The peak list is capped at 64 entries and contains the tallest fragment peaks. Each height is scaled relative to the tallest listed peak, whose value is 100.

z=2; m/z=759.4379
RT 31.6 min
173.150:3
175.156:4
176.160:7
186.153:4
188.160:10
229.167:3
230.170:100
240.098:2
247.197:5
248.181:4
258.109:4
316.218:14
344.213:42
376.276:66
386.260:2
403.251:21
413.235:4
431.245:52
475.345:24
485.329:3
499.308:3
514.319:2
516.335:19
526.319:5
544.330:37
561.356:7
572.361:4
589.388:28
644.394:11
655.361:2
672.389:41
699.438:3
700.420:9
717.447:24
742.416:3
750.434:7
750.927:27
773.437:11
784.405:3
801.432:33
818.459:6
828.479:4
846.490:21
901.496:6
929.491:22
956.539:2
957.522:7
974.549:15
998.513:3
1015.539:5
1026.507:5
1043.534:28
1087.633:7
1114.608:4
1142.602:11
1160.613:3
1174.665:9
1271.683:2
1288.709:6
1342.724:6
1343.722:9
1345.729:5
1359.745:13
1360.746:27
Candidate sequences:
#1 [TMT6plex]-NSLQEQNVK[TMT6plex], probability 0.99
PTMs: a TMT 6/10/11-plex tag on the N-terminus and a TMT 6/10/11-plex tag on K9
Molecular formula: C59[13C]8H114N16[15N]2O21
Precursor mass error: -0.2 ppm
Bonds covered: 8 of 8
Measured neutral mass: 1516.861 Da
Matched peaks: y1 = 376.276, y2 = 475.345, y3 = 589.388, y4 = 717.447, y5 = 846.490, y6 = 974.549, y7 = 1087.633, y8 = 1174.665, b1 = 344.213, b2 = 431.245, b3 = 544.330, b4 = 672.389, b5 = 801.432, b6 = 929.491, b7 = 1043.534, b8 = 1142.602, y3-17 = 572.361, y4-18 = 699.438, y4-17 = 700.420, y5-18 = 828.479, y6-18 = 956.539, y6-17 = 957.522, b2-18 = 413.235, b3-18 = 526.319, b4-17 = 655.361, b5-17 = 784.405, b7-17 = 1026.507, a1 = 316.218, a2 = 403.251, a3 = 516.335, a4 = 644.394, a5 = 773.437, a6 = 901.496, a7 = 1015.539, a8 = 1114.608, p-18^2 = 750.434, p-17^2 = 750.927, internal QE-18 = 240.098, internal QE = 258.109, intact tag = 230.170

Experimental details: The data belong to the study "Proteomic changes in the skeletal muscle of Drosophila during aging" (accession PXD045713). Source organism: Drosophila melanogaster. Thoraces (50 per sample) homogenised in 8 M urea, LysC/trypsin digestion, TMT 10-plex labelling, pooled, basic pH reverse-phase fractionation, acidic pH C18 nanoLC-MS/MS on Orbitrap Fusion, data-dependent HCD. Recorded for this sample: run type: fraction series; strain: w1118; material: thorax (skeletal muscle), male; mixed conditions: age 1 week and 8 weeks; fraction: 12. Digestion protease: trypsin. Acquired on Orbitrap Fusion with HCD.